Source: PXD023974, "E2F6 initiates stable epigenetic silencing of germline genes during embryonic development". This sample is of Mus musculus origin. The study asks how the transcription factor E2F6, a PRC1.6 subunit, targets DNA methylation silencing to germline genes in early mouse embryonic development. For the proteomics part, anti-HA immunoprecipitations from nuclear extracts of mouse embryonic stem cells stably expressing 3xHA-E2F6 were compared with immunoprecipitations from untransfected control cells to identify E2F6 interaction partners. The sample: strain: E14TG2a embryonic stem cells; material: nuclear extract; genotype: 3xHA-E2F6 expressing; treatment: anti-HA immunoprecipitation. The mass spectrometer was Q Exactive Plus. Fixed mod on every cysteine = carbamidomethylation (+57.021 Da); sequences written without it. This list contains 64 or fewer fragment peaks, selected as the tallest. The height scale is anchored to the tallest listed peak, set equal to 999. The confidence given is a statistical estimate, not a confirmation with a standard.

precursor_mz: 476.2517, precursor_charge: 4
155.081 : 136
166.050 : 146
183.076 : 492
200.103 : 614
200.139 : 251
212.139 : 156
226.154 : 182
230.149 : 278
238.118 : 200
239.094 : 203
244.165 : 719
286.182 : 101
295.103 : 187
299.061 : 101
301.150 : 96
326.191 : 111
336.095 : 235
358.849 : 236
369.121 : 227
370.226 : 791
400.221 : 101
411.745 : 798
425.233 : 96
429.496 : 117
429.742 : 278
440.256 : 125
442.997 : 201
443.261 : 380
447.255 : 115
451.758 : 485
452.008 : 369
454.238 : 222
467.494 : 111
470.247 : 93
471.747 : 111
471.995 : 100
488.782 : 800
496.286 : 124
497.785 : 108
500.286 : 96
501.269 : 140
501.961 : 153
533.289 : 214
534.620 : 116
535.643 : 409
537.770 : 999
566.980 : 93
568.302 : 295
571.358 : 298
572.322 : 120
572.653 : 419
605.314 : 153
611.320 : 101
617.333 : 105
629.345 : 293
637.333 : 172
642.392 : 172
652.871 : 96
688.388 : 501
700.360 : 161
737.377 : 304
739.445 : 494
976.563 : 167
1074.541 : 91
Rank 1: AQTKAEAKPGT[Phospho]PAKAQPK
ID confidence: 99%
Monoisotopic mass: 1900.9772 Da
Mass error: +0.3 ppm
Share of listed intensity explained: 74%
Bonds covered: 12 of 17
Neutral mass: 1900.978 Da
Stretches of unproven order: A1-Q2, P9-T11, A15-Q16, P17-K18
Ion assignments:
155.081 → int PG
183.076 → b2-NH3
200.103 → b2
200.139 → int KA
212.139 → int TK-H2O
226.154 → y2-H2O
230.149 → int TK
244.165 → y2
286.182 → y5 2+
301.150 → b3
336.095 → int PGT[Phospho]
358.849 → y10 3+
370.226 → y7 2+
400.221 → int KAEA
411.745 → y8-H3PO4 2+
440.256 → y9-H3PO4 2+
443.261 → y4
451.758 → parent-H3PO4 4+
452.008 → parent-H3PO4 4+ M+1
471.747 → parent-H2O 4+
471.995 → parent-NH3 4+
488.782 → y10-H3PO4 2+
496.286 → int PAKAQ
500.286 → b5
533.289 → b11-H3PO4 2+
534.620 → y15 3+
537.770 → y10 2+
568.302 → y16 3+
571.358 → y5
611.320 → b6-H2O
617.333 → b13-H3PO4 2+
637.333 → y12 2+
642.392 → y6
652.871 → y13-H3PO4 2+
688.388 → y14-H3PO4 2+
700.360 → b7
737.377 → y14 2+
739.445 → y7
976.563 → y10-H3PO4
1074.541 → y10